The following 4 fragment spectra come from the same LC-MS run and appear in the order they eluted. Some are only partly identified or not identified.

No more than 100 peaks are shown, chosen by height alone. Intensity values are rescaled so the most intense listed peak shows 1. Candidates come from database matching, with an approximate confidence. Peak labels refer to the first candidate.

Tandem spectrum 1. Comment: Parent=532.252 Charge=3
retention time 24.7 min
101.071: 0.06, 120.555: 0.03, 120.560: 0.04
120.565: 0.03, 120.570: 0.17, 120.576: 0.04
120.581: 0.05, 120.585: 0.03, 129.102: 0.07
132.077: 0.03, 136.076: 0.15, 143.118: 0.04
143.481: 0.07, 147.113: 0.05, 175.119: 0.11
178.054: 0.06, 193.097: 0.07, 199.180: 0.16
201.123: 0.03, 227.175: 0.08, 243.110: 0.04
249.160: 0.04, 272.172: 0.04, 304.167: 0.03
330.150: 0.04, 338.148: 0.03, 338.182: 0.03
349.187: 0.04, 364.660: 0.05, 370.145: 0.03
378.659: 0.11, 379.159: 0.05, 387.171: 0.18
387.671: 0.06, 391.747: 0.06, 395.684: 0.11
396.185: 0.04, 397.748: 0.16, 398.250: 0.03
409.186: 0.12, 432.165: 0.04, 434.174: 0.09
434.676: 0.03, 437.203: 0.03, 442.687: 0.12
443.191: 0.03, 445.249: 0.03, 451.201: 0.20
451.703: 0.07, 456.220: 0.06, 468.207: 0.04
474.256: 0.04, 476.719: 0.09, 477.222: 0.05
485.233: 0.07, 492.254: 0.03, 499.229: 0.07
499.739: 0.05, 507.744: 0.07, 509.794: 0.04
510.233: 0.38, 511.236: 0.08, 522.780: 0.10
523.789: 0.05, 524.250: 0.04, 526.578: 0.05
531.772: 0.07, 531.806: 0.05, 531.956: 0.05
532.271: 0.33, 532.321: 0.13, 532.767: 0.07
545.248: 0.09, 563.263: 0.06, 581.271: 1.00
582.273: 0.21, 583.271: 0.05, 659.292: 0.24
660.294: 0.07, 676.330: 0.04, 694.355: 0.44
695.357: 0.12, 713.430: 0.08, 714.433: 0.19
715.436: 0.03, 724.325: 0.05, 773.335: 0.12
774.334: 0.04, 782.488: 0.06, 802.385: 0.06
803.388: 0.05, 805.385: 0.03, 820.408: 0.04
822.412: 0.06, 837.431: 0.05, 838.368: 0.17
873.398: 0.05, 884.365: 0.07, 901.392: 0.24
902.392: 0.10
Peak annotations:
- y1, 175.119
- y2, 338.148
- y3, 409.186
- y4, 510.233
- y5, 581.271
- y6, 694.355
- y7, 822.412
- b3, 432.165
- b4, 545.248
- b5, 659.292
- b5 2+, 330.150
- b6, 773.335
- b6 2+, 387.171
- b7, 901.392
- b7 2+, 451.201
- b8 2+, 507.744
- y5-H2O, 563.263
- y7-NH3, 805.385
- b6-NH3 2+, 378.659
- b7-NH3, 884.365
- b7-NH3 2+, 442.687
- b8-NH3 2+, 499.229
- a7, 873.398
- precursor-NH3 3+, 526.578
- int. NQ, 243.110
- imm Q, 101.071
- b6-NH3 2+ 13C, 379.159
- b6 2+ 13C, 387.671
- b7-NH3 2+ 13C, 443.191
- b7 2+ 13C, 451.703
- y4 13C, 511.236
- y5 13C, 582.273
- y5 13C2, 583.271
- b5 13C, 660.294
- y6 13C, 695.357
- b6 13C, 774.334
- b7 13C, 902.392
Candidates, best first: {"C[Carbamidomethyl]RDLNNQLATAM[Dioxidation]R": "90%"}
Intensity explained: 53%

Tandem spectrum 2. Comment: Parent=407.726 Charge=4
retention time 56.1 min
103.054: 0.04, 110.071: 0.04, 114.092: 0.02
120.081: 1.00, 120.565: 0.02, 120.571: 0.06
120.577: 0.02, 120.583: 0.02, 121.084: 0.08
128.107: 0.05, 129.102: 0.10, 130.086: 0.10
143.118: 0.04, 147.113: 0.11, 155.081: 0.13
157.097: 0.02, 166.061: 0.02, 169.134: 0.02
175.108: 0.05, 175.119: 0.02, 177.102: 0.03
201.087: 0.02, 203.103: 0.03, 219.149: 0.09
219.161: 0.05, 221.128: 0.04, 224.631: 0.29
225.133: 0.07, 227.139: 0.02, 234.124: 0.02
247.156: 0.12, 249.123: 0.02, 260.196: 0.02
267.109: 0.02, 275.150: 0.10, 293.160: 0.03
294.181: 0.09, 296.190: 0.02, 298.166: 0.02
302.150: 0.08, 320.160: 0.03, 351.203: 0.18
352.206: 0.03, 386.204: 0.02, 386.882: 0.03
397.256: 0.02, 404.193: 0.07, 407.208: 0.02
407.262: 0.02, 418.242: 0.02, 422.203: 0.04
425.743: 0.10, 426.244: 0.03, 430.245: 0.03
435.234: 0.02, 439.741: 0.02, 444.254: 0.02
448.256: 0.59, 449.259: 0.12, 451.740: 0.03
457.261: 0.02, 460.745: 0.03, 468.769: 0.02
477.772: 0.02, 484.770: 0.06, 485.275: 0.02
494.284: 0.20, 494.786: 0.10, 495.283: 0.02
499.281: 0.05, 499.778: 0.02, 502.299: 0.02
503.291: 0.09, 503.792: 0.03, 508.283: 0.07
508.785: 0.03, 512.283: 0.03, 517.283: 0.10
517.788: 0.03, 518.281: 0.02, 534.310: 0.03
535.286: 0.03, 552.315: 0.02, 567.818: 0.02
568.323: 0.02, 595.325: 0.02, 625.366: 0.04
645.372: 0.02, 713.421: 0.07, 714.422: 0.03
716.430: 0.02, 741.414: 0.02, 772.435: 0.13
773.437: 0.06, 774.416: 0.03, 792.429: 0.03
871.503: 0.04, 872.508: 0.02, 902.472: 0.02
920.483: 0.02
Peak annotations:
- y1, 147.113
- y2, 294.181
- y3, 351.203
- y4, 448.256
- y4 2+, 224.631
- y5, 595.325
- y5 2+, 298.166
- b2, 293.160
- b3, 422.203
- b4, 535.286
- b6, 792.429
- b8, 920.483
- b8 2+, 460.745
- b9 2+, 517.283
- y1-H2O, 129.102
- y1-NH3, 130.086
- y4-H2O, 430.245
- b2-H2O, 275.150
- b3-H2O, 404.193
- b5-H2O, 645.372
- b6-H2O, 774.416
- b8-H2O, 902.472
- b8-H2O 2+, 451.740
- b9-H2O 2+, 508.283
- a1, 128.107
- int. PG, 155.081
- int. EA, 201.087
- int. HE, 267.109
- int. FPG, 302.150
- int. KEAG, 386.204
- imm H, 110.071
- imm F, 120.081
- y4 2+ 13C, 225.133
- y3 13C, 352.206
- y4 13C, 449.259
- b9-H2O 2+ 13C, 508.785
- b9 2+ 13C, 517.788
Candidates, best first: {"[Acetyl]-LHELKEAGLFPGFK": "85%"}
Intensity explained: 61%

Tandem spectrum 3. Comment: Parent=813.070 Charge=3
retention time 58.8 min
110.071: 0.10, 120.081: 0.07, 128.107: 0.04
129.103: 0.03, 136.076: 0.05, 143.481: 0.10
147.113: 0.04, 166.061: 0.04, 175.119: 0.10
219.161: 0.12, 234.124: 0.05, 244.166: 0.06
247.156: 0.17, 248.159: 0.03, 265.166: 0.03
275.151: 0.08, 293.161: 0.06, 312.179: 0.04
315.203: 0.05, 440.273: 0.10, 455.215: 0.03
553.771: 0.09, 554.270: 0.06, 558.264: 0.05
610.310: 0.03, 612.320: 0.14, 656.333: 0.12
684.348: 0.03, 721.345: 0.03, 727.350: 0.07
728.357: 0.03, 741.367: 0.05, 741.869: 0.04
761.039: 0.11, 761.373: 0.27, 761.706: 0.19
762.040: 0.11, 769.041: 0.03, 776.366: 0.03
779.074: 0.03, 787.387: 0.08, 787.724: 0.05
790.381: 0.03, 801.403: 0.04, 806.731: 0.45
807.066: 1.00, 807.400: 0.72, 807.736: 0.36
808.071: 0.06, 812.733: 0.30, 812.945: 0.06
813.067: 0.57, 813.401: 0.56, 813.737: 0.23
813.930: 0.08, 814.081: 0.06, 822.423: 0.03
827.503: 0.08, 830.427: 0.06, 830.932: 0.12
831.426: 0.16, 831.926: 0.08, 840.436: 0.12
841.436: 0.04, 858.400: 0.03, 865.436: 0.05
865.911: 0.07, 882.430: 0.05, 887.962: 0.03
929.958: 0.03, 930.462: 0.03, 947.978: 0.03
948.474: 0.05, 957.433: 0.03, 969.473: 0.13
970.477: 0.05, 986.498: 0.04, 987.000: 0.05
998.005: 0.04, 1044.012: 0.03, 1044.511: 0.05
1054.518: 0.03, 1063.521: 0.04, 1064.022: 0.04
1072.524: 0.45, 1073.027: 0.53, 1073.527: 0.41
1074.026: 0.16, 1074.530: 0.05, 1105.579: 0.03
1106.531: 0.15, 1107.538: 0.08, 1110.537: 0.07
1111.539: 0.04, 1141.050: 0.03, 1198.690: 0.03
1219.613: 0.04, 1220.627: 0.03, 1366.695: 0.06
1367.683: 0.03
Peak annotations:
- y1, 175.119
- y2, 312.179
- y3, 440.273
- y5, 612.320
- y6, 727.350
- y7, 840.436
- y8, 969.473
- y9, 1106.531
- y9 2+, 553.771
- y10, 1219.613
- y10 2+, 610.310
- y11, 1366.695
- y14 2+, 865.436
- y15 2+, 929.958
- y16 2+, 986.498
- y17 2+, 1044.012
- y18 2+, 1072.524
- y19 2+, 1141.050
- y19 3+, 761.039
- b18 2+, 1063.521
- y7-H2O, 822.423
- b13-H2O 2+, 790.381
- b18-H2O 2+, 1054.518
- a1, 129.103
- precursor-H2O 3+, 807.066
- precursor 3+, 813.067
- imm H, 110.071
- imm F, 120.081
- imm Y, 136.076
- y9 2+ 13C, 554.270
- y6 13C, 728.357
- y19 3+ 13C, 761.373
- y19 3+ 13C2, 761.706
- y19 3+ 13C3, 762.040
- precursor-H2O 3+ 13C, 807.400
- precursor-H2O 3+ 13C2, 807.736
- precursor-H2O 3+ 13C3, 808.071
- precursor 3+ 13C, 813.401
- precursor 3+ 13C2, 813.737
- y7 13C, 841.436
- y15 2+ 13C, 930.462
- y8 13C, 970.477
- y16 2+ 13C, 987.000
- y17 2+ 13C, 1044.511
- b18 2+ 13C, 1064.022
- y18 2+ 13C, 1073.027
- y18 2+ 13C2, 1073.527
- y18 2+ 13C3, 1074.026
- y9 13C, 1107.538
Candidates, best first: {"[Carbamyl]-IHGDLESYIFLHELDGDKHR": "85%"}
Intensity explained: 69%

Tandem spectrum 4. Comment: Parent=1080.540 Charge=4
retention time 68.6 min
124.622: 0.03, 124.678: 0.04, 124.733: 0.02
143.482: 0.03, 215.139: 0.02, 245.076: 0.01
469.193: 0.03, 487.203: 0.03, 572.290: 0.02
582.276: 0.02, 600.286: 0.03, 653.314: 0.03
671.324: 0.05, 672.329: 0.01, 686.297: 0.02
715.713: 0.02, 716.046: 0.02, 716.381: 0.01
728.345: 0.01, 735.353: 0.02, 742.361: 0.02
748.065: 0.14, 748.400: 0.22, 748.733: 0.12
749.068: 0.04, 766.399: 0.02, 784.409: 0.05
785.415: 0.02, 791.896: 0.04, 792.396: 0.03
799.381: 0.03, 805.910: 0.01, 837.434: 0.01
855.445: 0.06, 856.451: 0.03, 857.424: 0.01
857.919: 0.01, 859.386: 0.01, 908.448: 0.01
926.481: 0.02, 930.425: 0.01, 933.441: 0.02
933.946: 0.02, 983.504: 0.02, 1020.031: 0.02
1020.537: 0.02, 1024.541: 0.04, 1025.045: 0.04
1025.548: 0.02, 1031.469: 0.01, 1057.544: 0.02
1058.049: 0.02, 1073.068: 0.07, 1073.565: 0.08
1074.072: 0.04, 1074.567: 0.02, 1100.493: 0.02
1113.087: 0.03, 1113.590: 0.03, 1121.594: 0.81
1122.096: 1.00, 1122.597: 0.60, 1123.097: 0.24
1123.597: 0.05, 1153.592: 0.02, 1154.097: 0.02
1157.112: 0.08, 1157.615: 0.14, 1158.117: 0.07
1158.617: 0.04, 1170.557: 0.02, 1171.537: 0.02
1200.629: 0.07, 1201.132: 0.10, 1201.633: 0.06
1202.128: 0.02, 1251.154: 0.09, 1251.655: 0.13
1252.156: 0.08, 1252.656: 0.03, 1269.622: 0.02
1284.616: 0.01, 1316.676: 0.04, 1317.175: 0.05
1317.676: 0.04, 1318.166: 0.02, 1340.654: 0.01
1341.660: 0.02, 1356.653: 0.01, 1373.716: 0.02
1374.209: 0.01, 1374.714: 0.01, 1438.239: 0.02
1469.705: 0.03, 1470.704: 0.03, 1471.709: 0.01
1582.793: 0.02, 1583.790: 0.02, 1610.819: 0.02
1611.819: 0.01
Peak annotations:
- y37 3+, 1316.676
- b4, 487.203
- b5, 600.286
- b6, 671.324
- b7, 784.409
- b8, 855.445
- b9, 926.481
- b11, 1170.557
- b12, 1269.622
- b13, 1340.654
- b14, 1469.705
- b15, 1582.793
- y22-H2O 2+, 1200.629
- b4-H2O, 469.193
- b5-H2O, 582.276
- b6-H2O, 653.314
- b7-H2O, 766.399
- b8-H2O, 837.434
- a2, 215.139
- a5, 572.290
- b6 13C, 672.329
- b7 13C, 785.415
- b8 13C, 856.451
- y22-H2O 2+ 13C, 1201.132
- y22-H2O 2+ 13C2, 1201.633
- y22-H2O 2+ 13C3, 1202.128
- b13 13C, 1341.660
- b14 13C, 1470.704
- b14 13C2, 1471.709
- b15 13C, 1583.790
Candidates, best first: {"ELEDIALAADEVAELMTSAPPPQLVGPSAE[Carbamidomethyl]MREEIQNIGK": "15%", "ELEDIALAADEVAELMTSAPPPQLVGPSAEMRE[Carbamidomethyl]EIQNIGK": "5%", "ELEDIALAADEVAELMTSAPPPQLVGPSAEMREE[Carbamidomethyl]IQNIGK": "5%", "ELEDIALAADEVAELMTSAPPPQLVGPSAEM[Carbamidomethyl]REEIQNIGK": "5%"}

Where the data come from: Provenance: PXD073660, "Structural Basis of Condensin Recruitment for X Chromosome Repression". Sample: Caenorhabditis elegans. The study asks how the C. elegans dosage compensation condensin IDC is recruited to the X chromosomes and identifies SDC-3 as an adaptor binding the DPY-27 elbow. Purified recombinant condensin IDC subcomplexes and SDC-3 fragments were cross-linked with BS3 and analysed by cross-linking mass spectrometry to support cryo-EM structural modelling. Recorded for this sample: treatment: BS3 cross-linking; dose: 0.5 mM BS3; extract: in-gel trypsin digest of cross-linked bands. Protein digestion was performed with trypsin. Instrument | Orbitrap Ascend.